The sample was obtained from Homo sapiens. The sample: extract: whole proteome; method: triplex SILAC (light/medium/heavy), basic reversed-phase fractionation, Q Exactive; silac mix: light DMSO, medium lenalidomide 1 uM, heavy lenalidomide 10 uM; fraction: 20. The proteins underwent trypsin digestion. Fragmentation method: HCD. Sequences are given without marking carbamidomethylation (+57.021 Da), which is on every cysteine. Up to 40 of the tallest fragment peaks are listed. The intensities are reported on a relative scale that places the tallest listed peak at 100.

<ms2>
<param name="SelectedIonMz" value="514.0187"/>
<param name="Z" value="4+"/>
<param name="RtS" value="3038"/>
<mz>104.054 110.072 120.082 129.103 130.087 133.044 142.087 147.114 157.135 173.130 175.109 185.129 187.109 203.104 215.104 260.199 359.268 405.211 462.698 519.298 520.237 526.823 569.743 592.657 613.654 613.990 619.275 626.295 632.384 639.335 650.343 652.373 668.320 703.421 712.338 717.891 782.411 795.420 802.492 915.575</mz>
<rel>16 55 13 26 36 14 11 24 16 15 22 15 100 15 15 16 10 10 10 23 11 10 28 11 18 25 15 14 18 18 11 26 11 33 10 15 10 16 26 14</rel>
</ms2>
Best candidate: DVM[Oxidation]KEMGGHHIVALCVLK, 98%
Mods: oxidation on M3
Molecular formula: C88H149N25O25S3
Bonds covered: 13 of 17
From protein: Hypoxanthine-guanine phosphoribosyltransferase (HPRT1, P00492)
Species: Homo sapiens
Measured neutral mass: 2052.046 Da
What each peak is: {"a2": 187.109, "imm. H": 110.072, "y1-NH3": 130.087, "y6": 703.421, "b10++": 569.743, "y7": 802.492, "y1-H2O": 129.103, "y12++": 652.373, "y16+++ 13C": 613.990, "y1": 147.114, "y4": 519.298, "y16+++": 613.654, "y5": 632.384, "y2": 260.199, "AL-CO internal": 157.135, "imm. M": 104.054, "y13++": 717.891, "b2": 215.104, "AL internal": 185.129, "b5": 619.275, "y8": 915.575, "b11++": 626.295, "imm. C(cam)": 133.044, "y14++": 782.411, "y9++": 526.823, "y3": 359.268}